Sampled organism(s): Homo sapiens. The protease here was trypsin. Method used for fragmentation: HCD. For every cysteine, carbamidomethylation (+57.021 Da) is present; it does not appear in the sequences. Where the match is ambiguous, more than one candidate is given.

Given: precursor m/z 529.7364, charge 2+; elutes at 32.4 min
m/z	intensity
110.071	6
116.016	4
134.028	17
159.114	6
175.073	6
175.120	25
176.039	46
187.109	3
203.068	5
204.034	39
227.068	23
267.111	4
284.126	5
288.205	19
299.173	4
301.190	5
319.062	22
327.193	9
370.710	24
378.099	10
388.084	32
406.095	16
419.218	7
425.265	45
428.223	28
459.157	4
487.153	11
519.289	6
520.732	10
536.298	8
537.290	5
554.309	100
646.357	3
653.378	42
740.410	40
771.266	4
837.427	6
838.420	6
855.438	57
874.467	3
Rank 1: [Carbamyl]-CDSVEHLR (confidence 0.90)
Mods: carbamylation on the N-terminus | Chemical formula: C41H67N15O16S | Measured neutral mass: 1057.458 Da | Residues whose order the peaks leave open: none
Peak assignments:
ion	m/z
y1	175.120
y2	288.205
y3	425.265
y4	554.309
y5	653.378
y5++	327.193
y6	740.410
y6++	370.710
y7	855.438
y7++	428.223
y4-H2O	536.298
y7-H2O	837.427
y7-H2O++	419.218
parent-H2O++	520.732
int. SV-CO	159.114
int. DS-CO	175.073
int. SV	187.109
int. DS	203.068
int. EH	267.111
Imm-H	110.071